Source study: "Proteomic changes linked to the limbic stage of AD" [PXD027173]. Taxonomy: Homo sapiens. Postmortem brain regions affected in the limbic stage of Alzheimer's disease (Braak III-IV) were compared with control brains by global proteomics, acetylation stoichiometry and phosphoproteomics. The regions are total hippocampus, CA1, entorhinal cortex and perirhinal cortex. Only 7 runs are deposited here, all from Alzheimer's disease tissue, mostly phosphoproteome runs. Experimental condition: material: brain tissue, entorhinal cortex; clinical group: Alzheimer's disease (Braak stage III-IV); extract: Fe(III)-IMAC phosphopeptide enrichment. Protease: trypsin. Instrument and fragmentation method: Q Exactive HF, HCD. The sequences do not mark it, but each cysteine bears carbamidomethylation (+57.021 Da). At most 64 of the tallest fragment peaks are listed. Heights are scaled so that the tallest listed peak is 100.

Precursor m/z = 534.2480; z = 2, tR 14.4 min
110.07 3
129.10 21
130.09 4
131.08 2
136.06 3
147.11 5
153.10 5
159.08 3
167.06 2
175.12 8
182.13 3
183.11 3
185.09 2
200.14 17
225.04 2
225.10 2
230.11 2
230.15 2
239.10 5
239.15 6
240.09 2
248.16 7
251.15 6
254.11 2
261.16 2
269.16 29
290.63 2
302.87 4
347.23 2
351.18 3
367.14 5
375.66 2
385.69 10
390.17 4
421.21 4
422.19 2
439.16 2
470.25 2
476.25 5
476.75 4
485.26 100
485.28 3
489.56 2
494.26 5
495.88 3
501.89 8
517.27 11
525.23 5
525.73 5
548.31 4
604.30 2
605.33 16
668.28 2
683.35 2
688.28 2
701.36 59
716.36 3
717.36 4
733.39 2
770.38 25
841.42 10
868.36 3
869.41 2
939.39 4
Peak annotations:
175.12: y1
517.27: y5
604.30: y6
701.36: y7
351.18: y7 2+
868.36: y8
939.39: y9
200.14: b2
367.14: b3
683.35: y7-H2O
770.38: y8-H3PO4
385.69: y8-H3PO4 2+
841.42: y9-H3PO4
421.21: y9-H3PO4 2+
182.13: b2-H2O
183.11: b2-NH3
269.16: b3-H3PO4
485.26: precursor-H3PO4 2+
525.73: precursor-NH3 2+
131.08: internal SA-CO
159.08: internal SA
185.09: internal PS
Peptide call: KAS(+79.97)PSPSSAR (prob. 0.99)
Mods: phosphorylation on S3; Chemical formula: C40H71N14O18P; Calculated mass: 1066.4808 Da; Error: +0.6 ppm; Share of listed intensity explained: 64%; Bonds covered: 6 of 9; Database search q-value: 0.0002; Protein's organism: Homo sapiens; Order not shown by the fragments: P6-A9